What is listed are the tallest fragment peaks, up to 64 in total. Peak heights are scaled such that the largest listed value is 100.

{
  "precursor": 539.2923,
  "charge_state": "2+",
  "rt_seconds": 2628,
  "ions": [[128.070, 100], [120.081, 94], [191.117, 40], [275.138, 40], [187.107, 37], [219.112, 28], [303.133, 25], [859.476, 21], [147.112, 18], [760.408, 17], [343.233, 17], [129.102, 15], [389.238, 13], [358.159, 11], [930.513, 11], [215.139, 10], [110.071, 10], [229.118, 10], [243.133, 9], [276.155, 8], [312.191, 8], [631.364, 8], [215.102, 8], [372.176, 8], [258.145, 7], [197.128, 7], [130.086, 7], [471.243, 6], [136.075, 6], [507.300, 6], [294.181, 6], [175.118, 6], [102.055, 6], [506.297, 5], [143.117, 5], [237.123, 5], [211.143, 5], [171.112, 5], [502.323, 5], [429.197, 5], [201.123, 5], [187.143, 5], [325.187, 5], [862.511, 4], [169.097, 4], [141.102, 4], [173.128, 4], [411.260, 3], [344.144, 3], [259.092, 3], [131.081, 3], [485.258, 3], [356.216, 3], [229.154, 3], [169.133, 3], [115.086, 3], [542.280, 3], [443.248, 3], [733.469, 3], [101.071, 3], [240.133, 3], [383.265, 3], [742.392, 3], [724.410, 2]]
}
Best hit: FAVEEIIQ[Deamidated]K [high]
Mods: deamidation on Q8
Elemental formula: C50H80N10O16
Precursor mass error: -4.9 ppm
Bonds covered: 8 of 8
Source protein: Latexin (LXN, Q9BS40)
Residues: 56-64
Observed mass: 1076.570 Da
Order not shown by the fragments: none
Peaks accounted for: immonium E = 102.06, immonium F = 120.08, y1-H2O = 129.10, y1-NH3 = 130.09, y1 = 147.11, a2 = 191.12, b2 = 219.11, y2-H2O = 258.15, y2 = 276.16, int. EII = 356.22, int. VEE = 358.16, int. EEI = 372.18, y3 = 389.24, int. AVEE = 429.20, int. VEEI = 471.24, int. EEII = 485.26, y4 = 502.32, y5 = 631.36, y6-H2O = 742.39, y6 = 760.41, y7 = 859.48, y8 = 930.51

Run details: The sample was obtained from Homo sapiens. Experimental condition: clinical group: histologically normal; time: adult; material: liver; extract: basic reversed-phase peptide fractionation; method: basic reversed-phase fractionation, LTQ Orbitrap Velos; fraction: 11. The peptides come from proteins digested with trypsin. Note that fragmentation was by HCD.